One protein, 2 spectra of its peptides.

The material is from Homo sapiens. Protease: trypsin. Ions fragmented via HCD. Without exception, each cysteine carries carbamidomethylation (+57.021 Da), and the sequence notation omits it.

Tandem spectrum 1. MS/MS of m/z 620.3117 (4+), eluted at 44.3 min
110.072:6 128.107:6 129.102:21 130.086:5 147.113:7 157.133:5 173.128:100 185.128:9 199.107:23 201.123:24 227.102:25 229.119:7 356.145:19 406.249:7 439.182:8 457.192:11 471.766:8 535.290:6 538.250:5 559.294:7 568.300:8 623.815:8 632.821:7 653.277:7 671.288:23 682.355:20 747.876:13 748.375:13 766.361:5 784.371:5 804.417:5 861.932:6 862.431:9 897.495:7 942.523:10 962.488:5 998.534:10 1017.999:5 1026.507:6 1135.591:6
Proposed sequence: SLPEETVDLMVEHTSFKEMKK (0.99)
Annotation: 110.072: imm. H; 129.102: y1-H2O; 130.086: y1-NH3; 147.113: y1; 173.128: a2; 199.107: internal-PE-CO; 201.123: b2; 227.102: internal-PE; 229.119: internal-DL; 356.145: internal-PEE; 406.249: y3; 457.192: internal-PEET; 535.290: y4; 538.250: b5-H2O; 559.294: y9-H2O(2+); 568.300: y9(2+); 623.815: y10-H2O(2+); 632.821: y10(2+); 671.288: internal-PEETVD; 682.355: y11(2+); 747.876: y12(2+); 748.375: y12(2+) M+1; 804.417: y13(2+); 861.932: y14(2+); 862.431: y14(2+) M+1; 998.534: y8; 1017.999: y17-NH3(2+); 1026.507: y17(2+); 1135.591: y9

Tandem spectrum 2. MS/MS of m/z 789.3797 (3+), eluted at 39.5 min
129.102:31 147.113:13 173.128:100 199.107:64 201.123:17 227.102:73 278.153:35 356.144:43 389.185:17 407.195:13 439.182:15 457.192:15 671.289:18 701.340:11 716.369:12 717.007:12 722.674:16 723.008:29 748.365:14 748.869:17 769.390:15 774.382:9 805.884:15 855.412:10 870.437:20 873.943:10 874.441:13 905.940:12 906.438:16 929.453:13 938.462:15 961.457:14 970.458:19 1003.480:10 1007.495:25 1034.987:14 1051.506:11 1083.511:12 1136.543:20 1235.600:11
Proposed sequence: SLPEETVDLM(ox)VEHTSFKEMK (0.99)
Annotation: 129.102: y1-H2O; 147.113: y1; 173.128: a2; 199.107: internal-PE-CO; 201.123: b2; 227.102: internal-PE; 278.153: y2; 356.144: internal-PEE; 389.185: y3-H2O; 407.195: y3; 457.192: internal-PEET; 671.289: internal-PEETVD; 716.369: y12-CH4SO(2+); 722.674: y18(3+); 723.008: y18(3+) M+1; 748.365: y12(2+); 748.869: y12(2+) M+1; 769.390: y6; 805.884: y13(2+); 855.412: y14(2+); 870.437: y7; 873.943: y15-CH4SO(2+); 874.441: y15-CH4SO(2+) M+1; 905.940: y15(2+); 906.438: y15(2+) M+1; 938.462: y16-CH4SO(2+); 961.457: y16-H2O(2+); 970.458: y16(2+); 1007.495: y8; 1034.987: y17(2+); 1051.506: y18-CH4SO(2+); 1083.511: y18(2+); 1136.543: y9; 1235.600: y10

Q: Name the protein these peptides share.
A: Sulfotransferase 1A2 (SULT1A2, P50226).

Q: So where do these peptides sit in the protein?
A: SLPEETVDLMVEHTSFKEMK (214-233), SLPEETVDLMVEHTSFKEMKK (214-234).

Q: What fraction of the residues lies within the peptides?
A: 7% of the protein: 21 of 295 residues.